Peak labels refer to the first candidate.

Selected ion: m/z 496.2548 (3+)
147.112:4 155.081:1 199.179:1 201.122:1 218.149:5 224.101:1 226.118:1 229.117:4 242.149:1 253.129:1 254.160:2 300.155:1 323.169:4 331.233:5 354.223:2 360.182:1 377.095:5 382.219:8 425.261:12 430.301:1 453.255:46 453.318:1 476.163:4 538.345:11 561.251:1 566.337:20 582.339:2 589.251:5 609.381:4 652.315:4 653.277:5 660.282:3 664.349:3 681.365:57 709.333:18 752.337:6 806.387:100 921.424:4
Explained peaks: nothing assigned
Candidates: no reliable match
Precursor neutral mass: 1485.743 Da

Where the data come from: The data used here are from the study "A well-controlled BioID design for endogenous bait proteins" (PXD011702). The sample analysed here came from Homo sapiens. Sample details: strain: HCT116; material: cells; treatment: doxorubicin and biotin; dose: doxorubicin 1 µM; biotin 50 µM; time: 24 h; medium: McCoy's 5A with dialyzed FBS; extract: streptavidin enrichment of biotinylated proteins. Digestion protease: trypsin. Mass spectrometer: Q Exactive. Note that fragments of known charge are reported as if singly charged.